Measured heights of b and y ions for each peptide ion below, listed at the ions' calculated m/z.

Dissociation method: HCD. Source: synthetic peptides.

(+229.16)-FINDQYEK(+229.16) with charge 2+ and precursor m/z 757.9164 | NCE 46
376.2757 34 y1
377.2386 100 b1
490.3227 20 b2
505.3183 16 y2
604.3656 12 b3
668.3817 9 y3
719.3926 38 b4
796.4402 5 y4
847.4511 6 b5
911.4672 2 y5
1025.5101 1 y6

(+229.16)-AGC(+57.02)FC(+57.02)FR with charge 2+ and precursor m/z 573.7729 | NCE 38
175.1190 100 y1
301.2073 25 b1
322.1874 21 y2
358.2288 16 b2
482.2180 11 y3
518.2595 99 b3
629.2864 14 y4
665.3278 75 b4
789.3171 7 y5
825.3585 62 b5
846.3386 54 y6

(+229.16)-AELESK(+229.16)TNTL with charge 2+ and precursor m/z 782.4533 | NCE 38
233.1496 3 y2
301.2073 57 b1
430.2499 100 b2
543.3340 40 b3
558.8369 46 b6^2
609.3607 36 b7^2
666.3822 84 b8^2
672.3766 67 b4
716.9060 49 b9^2
759.4086 28 b5
805.4981 17 y5
892.5301 56 y6
1021.5727 31 y7
1116.6665 4 b6
1134.6567 33 y8
1263.6993 27 y9

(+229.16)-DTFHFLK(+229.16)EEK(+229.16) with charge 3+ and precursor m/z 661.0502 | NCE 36
345.1971 73 b1
365.6897 18 b4^2
376.2757 100 y1
439.2239 9 b5^2
446.2448 34 b2
496.3130 29 y4^2
505.3183 35 y2
552.8551 35 y5^2
593.3132 44 b3
626.3893 67 y6^2
634.3609 38 y3
674.3949 28 b7^2
694.9188 51 y7^2
730.3721 56 b4
738.9162 18 b8^2
768.4529 34 y8^2
803.4375 31 b9^2
818.9768 51 y9^2
877.4406 32 b5
990.5247 16 b6
1104.7029 15 y5
1251.7712 11 y6

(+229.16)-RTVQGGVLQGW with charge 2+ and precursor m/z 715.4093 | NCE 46
205.0972 42 y1
262.1186 23 y2
386.2374 11 b5^2
386.2713 14 b1
414.7481 77 b6^2
464.2823 17 b7^2
487.3190 6 b2
586.3874 17 b3
714.4460 12 b4
771.4675 19 b5
828.4889 100 b6
927.5573 41 b7
1040.6414 8 b8

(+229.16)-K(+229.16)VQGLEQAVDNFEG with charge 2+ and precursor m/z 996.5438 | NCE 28
205.0819 1 y2
352.1503 5 y3
466.1932 2 y4
581.2202 2 y5
587.4281 10 b1
621.3845 40 b7^2
656.9031 77 b8^2
680.2886 2 y6
686.4965 8 b2
706.4373 63 b9^2
751.3257 2 y7
763.9507 100 b10^2
814.5551 10 b3
820.9722 75 b11^2
871.5765 3 b4
879.3843 2 y8
894.5065 53 b12^2
959.0277 46 b13^2
984.6606 8 b5
1113.7032 10 b6
1241.7618 8 b7
1312.7990 8 b8
1411.8673 7 b9
1526.8943 3 b10
1640.9371 1 b11

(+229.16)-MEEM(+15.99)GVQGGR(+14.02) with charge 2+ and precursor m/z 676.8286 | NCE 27
189.1346 61 y1
303.1775 40 y3
361.2107 97 b1
490.2533 90 b2
587.3260 43 y6
619.2959 100 b3
734.3614 74 y7
766.3313 38 b4
863.4040 51 y8
922.4211 49 b6
992.4466 53 y9
1050.4797 47 b7
1164.5227 44 b9

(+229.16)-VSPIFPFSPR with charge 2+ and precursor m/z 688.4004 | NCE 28
175.1190 9 y1
272.1717 12 y2
329.2386 100 b1
359.2037 5 y3
416.2707 74 b2
524.2847 2 y9^2
603.3250 21 y5
626.4075 22 b4
750.3933 8 y6
773.4759 41 b5
863.4774 2 y7
960.5302 36 y8
1017.5970 5 b7
1047.5621 52 y9
1104.6292 11 b8
1201.6819 2 b9

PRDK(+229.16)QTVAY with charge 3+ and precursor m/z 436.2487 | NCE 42
182.0812 100 y1
185.0977 9 b3^2
253.1183 19 y2
254.1611 19 b2
363.7266 44 b4^2
369.1881 27 b3
427.7559 62 b5^2
469.7791 35 y6^2
478.2798 57 b6^2
527.8140 12 b7^2
854.5046 5 b5
938.5508 2 y6
955.5522 3 b6

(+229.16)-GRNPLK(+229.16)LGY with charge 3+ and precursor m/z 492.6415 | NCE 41
182.0812 40 y1
222.1500 100 b2^2
239.1026 37 y2
279.1715 40 b3^2
287.1917 13 b1
327.6979 10 b4^2
384.2399 23 b5^2
443.2928 20 b2
460.2943 7 y6^2
557.3357 20 b3
562.8688 7 b6^2
654.3885 7 b4
709.4446 87 y4
767.4725 73 b5
822.5287 20 y5
919.5814 40 y6
1033.6244 10 y7

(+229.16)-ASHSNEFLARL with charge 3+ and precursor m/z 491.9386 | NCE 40
132.1019 3 y1
263.1528 63 b3^2
288.2030 6 y2
301.2073 33 b1
306.6688 33 b4^2
359.2401 41 y3
363.6902 24 b5^2
388.2393 100 b2
428.2115 24 b6^2
472.3242 42 y4
501.7458 4 b7^2
525.2983 26 b3
612.3303 5 b4
619.3926 34 y5
726.3732 2 b5
748.4352 18 y6
855.4158 2 b6
862.4781 16 y7
949.5101 11 y8

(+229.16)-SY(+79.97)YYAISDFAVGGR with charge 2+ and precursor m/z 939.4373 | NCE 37
175.1190 20 y1
232.1404 6 y2
289.1619 19 y3
317.2022 22 b1
388.2303 10 y4
459.2674 13 y5
560.2319 12 b2
606.3358 100 y6
721.3628 7 y7
723.2952 20 b3
808.3948 20 y8
886.3586 27 b4
921.4789 12 y9
957.3957 45 b5
992.5160 15 y10
1070.4797 15 b6
1155.5793 12 y11
1272.5387 21 b8
1318.6426 8 y12
1419.6071 3 b9
1490.6443 4 b10
1561.6722 3 y13
1589.7126 2 b11
1703.7556 3 b13